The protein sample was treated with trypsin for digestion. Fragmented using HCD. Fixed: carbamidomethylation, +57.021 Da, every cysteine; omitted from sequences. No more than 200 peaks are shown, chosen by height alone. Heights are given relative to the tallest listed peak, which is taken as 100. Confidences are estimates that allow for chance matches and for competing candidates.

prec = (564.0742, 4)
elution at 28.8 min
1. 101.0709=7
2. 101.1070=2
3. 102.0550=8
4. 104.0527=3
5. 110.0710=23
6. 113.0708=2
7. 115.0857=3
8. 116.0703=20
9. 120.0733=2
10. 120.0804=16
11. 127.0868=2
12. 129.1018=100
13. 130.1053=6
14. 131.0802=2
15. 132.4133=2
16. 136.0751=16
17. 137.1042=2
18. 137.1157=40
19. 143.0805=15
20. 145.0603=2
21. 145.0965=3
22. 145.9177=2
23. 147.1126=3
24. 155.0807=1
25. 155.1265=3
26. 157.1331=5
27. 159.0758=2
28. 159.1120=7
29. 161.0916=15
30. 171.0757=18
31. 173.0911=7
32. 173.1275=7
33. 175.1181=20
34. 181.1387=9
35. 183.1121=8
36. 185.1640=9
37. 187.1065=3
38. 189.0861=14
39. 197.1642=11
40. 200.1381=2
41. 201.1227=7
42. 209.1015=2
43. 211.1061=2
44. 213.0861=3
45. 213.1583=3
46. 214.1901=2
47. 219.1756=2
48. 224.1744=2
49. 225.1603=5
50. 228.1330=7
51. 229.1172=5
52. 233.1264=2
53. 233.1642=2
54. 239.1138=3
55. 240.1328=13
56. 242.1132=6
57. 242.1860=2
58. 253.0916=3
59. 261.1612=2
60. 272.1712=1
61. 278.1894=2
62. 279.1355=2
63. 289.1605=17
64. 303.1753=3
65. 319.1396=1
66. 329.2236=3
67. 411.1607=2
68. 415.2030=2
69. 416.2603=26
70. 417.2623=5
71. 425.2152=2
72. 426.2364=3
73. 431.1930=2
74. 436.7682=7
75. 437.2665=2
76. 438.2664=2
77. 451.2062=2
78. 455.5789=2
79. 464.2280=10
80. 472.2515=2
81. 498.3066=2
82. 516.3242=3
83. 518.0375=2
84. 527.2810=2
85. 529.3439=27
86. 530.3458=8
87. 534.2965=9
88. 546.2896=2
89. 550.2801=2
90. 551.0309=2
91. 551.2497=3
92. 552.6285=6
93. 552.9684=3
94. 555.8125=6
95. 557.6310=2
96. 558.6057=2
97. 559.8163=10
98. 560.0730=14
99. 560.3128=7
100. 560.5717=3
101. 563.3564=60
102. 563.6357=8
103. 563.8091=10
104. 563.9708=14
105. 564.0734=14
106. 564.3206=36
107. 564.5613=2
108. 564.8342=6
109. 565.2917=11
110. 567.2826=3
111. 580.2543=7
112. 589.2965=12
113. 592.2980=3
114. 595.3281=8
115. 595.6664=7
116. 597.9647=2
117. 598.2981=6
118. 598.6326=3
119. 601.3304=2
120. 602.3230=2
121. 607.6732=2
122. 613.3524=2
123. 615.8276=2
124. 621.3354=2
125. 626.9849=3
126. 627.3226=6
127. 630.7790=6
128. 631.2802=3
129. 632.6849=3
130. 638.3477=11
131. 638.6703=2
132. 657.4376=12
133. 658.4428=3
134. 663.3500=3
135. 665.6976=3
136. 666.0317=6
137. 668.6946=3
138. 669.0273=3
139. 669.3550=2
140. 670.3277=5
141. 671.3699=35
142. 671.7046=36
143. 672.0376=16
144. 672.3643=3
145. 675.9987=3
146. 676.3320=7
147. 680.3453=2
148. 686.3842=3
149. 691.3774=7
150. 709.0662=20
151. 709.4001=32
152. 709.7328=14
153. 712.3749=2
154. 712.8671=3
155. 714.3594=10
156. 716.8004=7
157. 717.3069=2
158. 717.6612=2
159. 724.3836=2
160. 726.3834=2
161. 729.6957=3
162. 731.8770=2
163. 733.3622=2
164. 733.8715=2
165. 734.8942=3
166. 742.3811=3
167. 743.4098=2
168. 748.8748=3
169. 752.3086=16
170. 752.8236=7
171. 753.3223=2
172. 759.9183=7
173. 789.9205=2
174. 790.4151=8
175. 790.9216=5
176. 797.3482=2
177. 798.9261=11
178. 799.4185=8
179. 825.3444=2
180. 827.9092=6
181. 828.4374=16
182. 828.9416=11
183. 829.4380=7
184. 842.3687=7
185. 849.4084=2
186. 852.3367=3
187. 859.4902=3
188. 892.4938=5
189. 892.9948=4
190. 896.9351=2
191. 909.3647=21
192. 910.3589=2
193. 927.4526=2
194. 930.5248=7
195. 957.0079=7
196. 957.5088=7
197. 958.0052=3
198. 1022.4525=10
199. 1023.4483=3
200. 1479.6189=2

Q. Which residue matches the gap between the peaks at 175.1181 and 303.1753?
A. The difference is 128.0572, which corresponds to glutamine (Q), residue mass 128.0586.

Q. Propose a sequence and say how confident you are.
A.
  KIVEKHFRDVESQKILQR | confident

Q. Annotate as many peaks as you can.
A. 101.0709 imm Q, 101.1070 a1, 102.0550 imm E, 110.0710 imm H, 120.0804 imm F, 175.1181 y1, 200.1381 b5³⁺, 214.1901 a2, 224.1744 b2-H2O, 225.1603 b2-NH3, 242.1860 b2, 303.1753 y2, 329.2236 y5²⁺, 416.2603 y3, 417.2623 y3+i, 436.7682 y7²⁺, 437.2665 y7²⁺+i, 529.3439 y4, 530.3458 y4+i, 552.6285 y13³⁺, 559.8163 precursor-NH3⁴⁺, 564.0734 precursor⁴⁺, 564.3206 precursor⁴⁺+i, 595.3281 y14³⁺, 595.6664 y14³⁺+i, 613.3524 b15³⁺, 638.3477 y15³⁺, 657.4376 y5, 658.4428 y5+i, 671.3699 y16³⁺, 671.7046 y16³⁺+i, 672.0376 y16³⁺+2i, 686.3842 y11²⁺, 691.3774 b11²⁺, 709.0662 y17³⁺, 709.4001 y17³⁺+i, 709.7328 y17³⁺+2i, 726.3834 b12-NH3²⁺, 734.8942 b12²⁺, 759.9183 y12²⁺, 789.9205 b13-H2O²⁺, 790.4151 b13-NH3²⁺, 790.9216 b13-NH3²⁺+i, 798.9261 b13²⁺, 828.4374 y13²⁺, 828.9416 y13²⁺+i, 829.4380 y13²⁺+2i, 892.4938 y14²⁺, 892.9948 y14²⁺+i, 957.0079 y15²⁺, 957.5088 y15²⁺+i, 958.0052 y15²⁺+2i

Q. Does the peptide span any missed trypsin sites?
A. Yes; the enzyme missed 4, after K1, K5, R8 and K14.

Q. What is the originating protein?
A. Protein LSM12 (LSM12, Q3MHD2), residues 164 to 181.